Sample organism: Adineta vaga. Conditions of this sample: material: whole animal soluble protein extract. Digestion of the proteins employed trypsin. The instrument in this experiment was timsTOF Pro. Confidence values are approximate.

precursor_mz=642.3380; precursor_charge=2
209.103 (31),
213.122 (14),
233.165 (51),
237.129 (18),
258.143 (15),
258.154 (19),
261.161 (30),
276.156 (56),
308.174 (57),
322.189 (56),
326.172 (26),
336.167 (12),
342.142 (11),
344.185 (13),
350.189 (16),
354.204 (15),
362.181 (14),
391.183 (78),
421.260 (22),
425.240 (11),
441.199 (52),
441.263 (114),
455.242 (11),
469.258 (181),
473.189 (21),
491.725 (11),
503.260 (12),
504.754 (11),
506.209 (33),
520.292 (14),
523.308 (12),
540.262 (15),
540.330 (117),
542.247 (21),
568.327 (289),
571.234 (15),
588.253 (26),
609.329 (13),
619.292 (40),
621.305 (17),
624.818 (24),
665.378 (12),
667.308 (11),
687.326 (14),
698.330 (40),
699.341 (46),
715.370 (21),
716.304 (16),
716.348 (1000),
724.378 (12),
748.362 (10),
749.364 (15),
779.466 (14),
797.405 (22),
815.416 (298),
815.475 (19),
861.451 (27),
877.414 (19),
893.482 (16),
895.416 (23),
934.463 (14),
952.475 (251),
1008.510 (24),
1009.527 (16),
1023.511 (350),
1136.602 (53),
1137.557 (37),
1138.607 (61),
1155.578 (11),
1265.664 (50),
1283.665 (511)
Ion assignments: 276.16 is y2; 391.18 is y3; 506.21 is y4; 619.29 is y5; 716.35 is y6; 815.42 is y7; 952.48 is y8; 1023.51 is y9; 1136.60 is y10; 261.16 is b2; 469.26 is b4; 568.33 is b5; 665.38 is b6; 893.48 is b8; 1008.51 is b9; 504.75 is b9(2+); 1137.56 is b10; 258.14 is y2-18; 698.33 is y6-18; 797.41 is y7-18; 934.46 is y8-18; 503.26 is y9-18(2+); 233.17 is a2; 441.26 is a4; 540.33 is a5; 1283.67 is precursor; 209.10 is internal AH; 308.17 is internal AHV; 322.19 is internal IAH; 326.17 is internal PLD; 421.26 is internal IAHV; 425.24 is internal VPLD; 441.20 is internal PLDD; 473.19 is internal LDDE
Interpretation: FIAHVPLDDEK
Estimated confidence: 0.99
Modifications: none
Chemical formula: C59H90N14O18
Theoretical neutral mass: 1282.6558 Da
Precursor mass error: +4.4 ppm
Backbone bonds with an ion: 10 of 10
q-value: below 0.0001
Neutral mass: 1282.661 Da